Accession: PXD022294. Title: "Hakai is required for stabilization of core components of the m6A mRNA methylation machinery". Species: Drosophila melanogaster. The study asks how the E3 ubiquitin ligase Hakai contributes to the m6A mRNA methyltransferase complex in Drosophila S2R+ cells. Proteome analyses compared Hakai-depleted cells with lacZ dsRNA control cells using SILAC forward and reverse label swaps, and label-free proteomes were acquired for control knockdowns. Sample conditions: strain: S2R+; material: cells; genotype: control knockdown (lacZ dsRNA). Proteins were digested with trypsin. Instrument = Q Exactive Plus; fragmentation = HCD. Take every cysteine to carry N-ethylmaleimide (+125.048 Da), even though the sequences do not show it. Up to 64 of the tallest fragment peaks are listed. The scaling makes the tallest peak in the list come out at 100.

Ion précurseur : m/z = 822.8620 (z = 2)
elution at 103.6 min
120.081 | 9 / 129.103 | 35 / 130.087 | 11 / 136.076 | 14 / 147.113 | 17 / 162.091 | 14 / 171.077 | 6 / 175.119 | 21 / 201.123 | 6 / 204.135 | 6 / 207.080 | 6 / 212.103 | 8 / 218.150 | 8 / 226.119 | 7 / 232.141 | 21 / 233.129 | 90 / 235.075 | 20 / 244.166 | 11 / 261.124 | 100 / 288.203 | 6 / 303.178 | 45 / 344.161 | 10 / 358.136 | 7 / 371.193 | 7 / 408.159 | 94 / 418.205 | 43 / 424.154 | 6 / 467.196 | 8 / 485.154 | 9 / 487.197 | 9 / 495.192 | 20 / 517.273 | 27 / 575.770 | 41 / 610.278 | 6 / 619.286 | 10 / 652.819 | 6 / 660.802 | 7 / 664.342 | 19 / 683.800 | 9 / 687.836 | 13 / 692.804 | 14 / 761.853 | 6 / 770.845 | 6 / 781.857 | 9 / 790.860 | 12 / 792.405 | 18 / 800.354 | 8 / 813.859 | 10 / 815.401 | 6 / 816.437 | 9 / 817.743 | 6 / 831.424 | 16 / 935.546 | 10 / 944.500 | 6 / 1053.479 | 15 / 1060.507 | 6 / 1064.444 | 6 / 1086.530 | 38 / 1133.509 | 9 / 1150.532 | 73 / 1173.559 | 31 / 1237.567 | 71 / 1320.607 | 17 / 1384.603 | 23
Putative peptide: [Acetyl]-AYMSPNM[Oxidation]QFVDAGR, 0.90
Mods: acetylation on the N-terminus and oxidation on M7 | Backbone bonds with an ion: 10 of 13 | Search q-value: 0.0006 | From protein: Secretory 24CD, isoform C (Sec24CD, M9PC99) | Organism: Drosophila melanogaster | Precursor neutral mass: 1643.709 Da
Peak assignments:
120.081: imm(F)
136.076: imm(Y)
175.119: y1
212.103: int. PN
232.141: y2
303.178: y3
408.159: b3
418.205: y4
467.196: a4
487.197: int. PNM[Oxidation]Q
495.192: b4
517.273: y5
575.770: y10²⁺
610.278: y11-H2O²⁺
619.286: y11²⁺
664.342: y6
790.860: p-CH4SO²⁺
792.405: y7
813.859: p-H2O²⁺
1053.479: y9
1086.530: y10-CH4SO
1133.509: y10-NH3
1150.532: y10
1173.559: y11-CH4SO
1237.567: y11